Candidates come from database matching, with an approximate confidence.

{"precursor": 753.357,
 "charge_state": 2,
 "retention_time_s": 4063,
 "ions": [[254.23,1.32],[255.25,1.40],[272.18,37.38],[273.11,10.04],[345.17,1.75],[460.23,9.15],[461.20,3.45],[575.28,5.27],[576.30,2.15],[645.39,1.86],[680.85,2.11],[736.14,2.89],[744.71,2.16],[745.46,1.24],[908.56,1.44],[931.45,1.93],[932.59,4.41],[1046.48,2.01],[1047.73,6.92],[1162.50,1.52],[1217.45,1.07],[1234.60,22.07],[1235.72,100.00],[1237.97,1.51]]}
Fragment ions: 272.18: y2 +PR | 1046.48: y9 | 345.17: b1 +[TMT6plex]-D | 460.23: b2 +N[Deamidated] | 1234.60: b9 | 461.20: b2 isotope
Peptide: [TMT6plex]-DN[Deamidated]DGWLTSDPR 90%
Molecular formula: C61[13C]4H97N16[15N]O24
Theoretical neutral mass: 1504.6997 Da
Intensity explained: 34%
Bonds covered: 3 of 10
Neutral mass: 1504.699 Da

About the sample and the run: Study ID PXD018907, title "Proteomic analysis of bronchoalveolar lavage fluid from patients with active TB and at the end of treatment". Taxon: Homo sapiens. The protein sample was treated with trypsin for digestion. Instrument used: Orbitrap Fusion Lumos. Fragmentation used: CID. MS2 resolution: low (0.5 m/z tolerance).